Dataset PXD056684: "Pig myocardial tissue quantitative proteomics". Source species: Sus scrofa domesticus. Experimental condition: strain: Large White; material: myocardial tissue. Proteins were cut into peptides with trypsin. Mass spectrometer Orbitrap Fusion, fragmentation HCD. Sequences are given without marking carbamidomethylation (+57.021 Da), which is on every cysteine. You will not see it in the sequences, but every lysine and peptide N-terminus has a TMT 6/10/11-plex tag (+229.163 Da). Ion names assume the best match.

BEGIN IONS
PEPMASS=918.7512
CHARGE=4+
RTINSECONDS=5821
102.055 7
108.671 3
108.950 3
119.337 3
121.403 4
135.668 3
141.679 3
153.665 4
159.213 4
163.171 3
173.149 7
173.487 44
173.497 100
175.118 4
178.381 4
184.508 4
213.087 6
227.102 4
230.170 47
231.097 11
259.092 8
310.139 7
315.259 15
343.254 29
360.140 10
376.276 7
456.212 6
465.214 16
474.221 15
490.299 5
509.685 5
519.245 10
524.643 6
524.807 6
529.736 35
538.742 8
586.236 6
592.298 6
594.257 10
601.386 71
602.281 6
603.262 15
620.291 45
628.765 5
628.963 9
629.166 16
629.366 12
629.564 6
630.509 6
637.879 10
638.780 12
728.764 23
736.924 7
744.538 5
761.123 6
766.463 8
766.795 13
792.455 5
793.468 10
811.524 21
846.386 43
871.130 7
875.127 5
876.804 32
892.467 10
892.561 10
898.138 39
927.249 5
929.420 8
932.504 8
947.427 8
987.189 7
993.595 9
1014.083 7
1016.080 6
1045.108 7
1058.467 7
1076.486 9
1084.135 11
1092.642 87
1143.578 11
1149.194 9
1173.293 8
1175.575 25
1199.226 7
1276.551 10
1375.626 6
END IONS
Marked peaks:
m/z 376.276: y1
m/z 601.386: y4
m/z 811.524: y6
m/z 892.561: y10++
m/z 993.595: y12++
m/z 1092.642: y14++
m/z 728.764: y14+++
m/z 1149.194: y15++
m/z 766.463: y15+++
m/z 519.245: b2
m/z 620.291: b3
m/z 846.386: b5
m/z 947.427: b6
m/z 1076.486: b7
m/z 1276.551: b9
m/z 1375.626: b10
m/z 1084.135: y14-NH3++
m/z 602.281: b3-H2O
m/z 929.420: b6-H2O
m/z 1058.467: b7-H2O
m/z 592.298: a3
m/z 360.140: internal ETE
m/z 586.236: internal PETEE
m/z 102.055: imm. E
m/z 230.170: intact tag
m/z 766.795: y15+++ iso1
Proposed peptides:
#1 ECTPETEEAVLPTSDEEKKPIPGAK - 0.99
Modifications: only the fixed ones; Chemical formula: C149[13C]16H271N33[15N]4O53S; Calculated monoisotopic mass: 3670.9787 Da; Error: -0.8 ppm; Protein's organism: Sus scrofa